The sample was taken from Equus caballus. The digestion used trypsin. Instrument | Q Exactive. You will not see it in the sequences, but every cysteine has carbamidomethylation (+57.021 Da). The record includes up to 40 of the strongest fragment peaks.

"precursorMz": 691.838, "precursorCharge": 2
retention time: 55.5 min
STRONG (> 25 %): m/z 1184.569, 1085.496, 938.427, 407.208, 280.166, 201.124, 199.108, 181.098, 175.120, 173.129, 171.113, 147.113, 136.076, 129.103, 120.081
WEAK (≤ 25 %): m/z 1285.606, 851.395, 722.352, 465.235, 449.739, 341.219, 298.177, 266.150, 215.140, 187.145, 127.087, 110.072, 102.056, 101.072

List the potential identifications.
PTVFSEVTDTMR
Match probability: 0.99

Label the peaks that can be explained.
ion	m/z
b2-H2O	181.10
F immonium	120.08
a2	171.11
y9	1085.50
b2	199.11
internal-TV	201.12
y1	175.12
y8	938.43
b3-H2O	280.17
y10	1184.57
y3	407.21
internal-TV-CO	173.13
y6	722.35
y11	1285.61
y7	851.40
b3	298.18
E immonium	102.06

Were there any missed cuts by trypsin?
None present.

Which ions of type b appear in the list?
b2 and b3.